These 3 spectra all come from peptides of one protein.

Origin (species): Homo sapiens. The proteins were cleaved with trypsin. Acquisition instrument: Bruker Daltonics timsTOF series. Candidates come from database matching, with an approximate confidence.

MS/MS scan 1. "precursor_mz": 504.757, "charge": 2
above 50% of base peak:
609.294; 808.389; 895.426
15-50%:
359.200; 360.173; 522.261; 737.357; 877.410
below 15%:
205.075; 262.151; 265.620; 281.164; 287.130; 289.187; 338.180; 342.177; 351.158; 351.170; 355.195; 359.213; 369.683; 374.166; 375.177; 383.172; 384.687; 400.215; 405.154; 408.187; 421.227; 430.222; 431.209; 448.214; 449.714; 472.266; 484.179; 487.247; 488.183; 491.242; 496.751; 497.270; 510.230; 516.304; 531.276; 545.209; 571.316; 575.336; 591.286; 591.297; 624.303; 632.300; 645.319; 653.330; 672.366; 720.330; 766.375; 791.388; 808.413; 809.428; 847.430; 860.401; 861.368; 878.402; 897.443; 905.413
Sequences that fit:
* ISAQSYPSR | confident
Ion assignments: 262.151 = y2, 342.177 = y3-NH3, 359.200 = y3, 360.173 = y6-H2O^2, 374.166 = int SAQS, 400.215 = b4, 448.214 = y8^2, 487.247 = b5, 522.261 = y4, 591.286 = y5-H2O, 609.294 = y5, 632.300 = b6-H2O, 720.330 = y6-NH3, 737.357 = y6, 808.389 = y7, 877.410 = y8-H2O, 878.402 = y8-NH3, 895.426 = y8

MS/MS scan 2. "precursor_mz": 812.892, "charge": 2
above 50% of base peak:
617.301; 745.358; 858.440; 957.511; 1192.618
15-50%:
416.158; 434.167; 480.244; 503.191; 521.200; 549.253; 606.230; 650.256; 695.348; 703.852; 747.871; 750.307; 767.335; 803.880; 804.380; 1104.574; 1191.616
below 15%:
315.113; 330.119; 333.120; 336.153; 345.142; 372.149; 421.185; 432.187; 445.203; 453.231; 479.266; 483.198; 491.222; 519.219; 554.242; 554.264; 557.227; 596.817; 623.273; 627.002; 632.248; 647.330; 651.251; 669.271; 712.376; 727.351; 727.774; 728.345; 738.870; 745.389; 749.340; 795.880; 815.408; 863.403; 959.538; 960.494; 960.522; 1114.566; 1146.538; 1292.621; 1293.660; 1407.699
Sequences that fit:
* MSNTSFVIQHFADK | confident
Ion assignments: 315.113 = b3-H2O, 333.120 = b3, 336.153 = int TSF, 416.158 = b4-H2O, 434.167 = b4, 479.266 = y8^2, 480.244 = y4, 503.191 = b5-H2O, 521.200 = b5, 617.301 = y5, 650.256 = b6-H2O, 651.251 = b6-NH3, 695.348 = y12-NH3^2, 703.852 = y12^2, 727.351 = y6-H2O, 728.345 = y6-NH3, 745.358 = y6, 750.307 = b7-NH3, 767.335 = b7, 803.880 = parent-H2O^2, 804.380 = parent-NH3^2, 858.440 = y7, 863.403 = b8-NH3, 957.511 = y8, 1104.574 = y9, 1191.616 = y10, 1192.618 = y10 isotope, 1292.621 = b11

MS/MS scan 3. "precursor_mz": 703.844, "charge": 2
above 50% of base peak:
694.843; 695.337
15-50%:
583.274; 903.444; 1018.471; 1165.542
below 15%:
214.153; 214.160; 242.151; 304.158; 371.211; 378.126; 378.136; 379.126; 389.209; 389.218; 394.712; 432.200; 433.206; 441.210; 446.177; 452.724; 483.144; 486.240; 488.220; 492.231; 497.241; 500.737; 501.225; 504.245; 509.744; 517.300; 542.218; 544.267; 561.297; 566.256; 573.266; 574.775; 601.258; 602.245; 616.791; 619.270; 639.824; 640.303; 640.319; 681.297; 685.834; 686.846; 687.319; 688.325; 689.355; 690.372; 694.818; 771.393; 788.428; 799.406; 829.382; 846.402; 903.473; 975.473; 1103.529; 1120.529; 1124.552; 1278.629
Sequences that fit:
* QLFDDVQKEER | confident
Ion assignments: 214.153 = a2, 242.151 = b2, 304.158 = y2, 371.211 = b3-H2O, 378.126 = int FDD, 389.218 = b3, 394.712 = y6^2, 433.206 = y3, 486.240 = b4-H2O, 500.737 = y8-H2O^2, 501.225 = y8-NH3^2, 504.245 = b4, 509.744 = y8^2, 544.267 = y4-NH3, 561.297 = y4, 574.775 = y9-NH3^2, 583.274 = y9^2, 601.258 = b5-H2O, 602.245 = b5-NH3, 616.791 = b10^2, 619.270 = b5, 639.824 = y10^2, 640.319 = y10^2 isotope, 689.355 = y5, 694.843 = parent-H2O^2, 695.337 = parent-NH3^2, 771.393 = y6-NH3, 788.428 = y6, 829.382 = b7-NH3, 846.402 = b7, 903.444 = y7, 1018.471 = y8, 1103.529 = b9, 1165.542 = y9, 1278.629 = y10

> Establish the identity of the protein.
Unconventional myosin-Vc (MYO5C, Q9NQX4).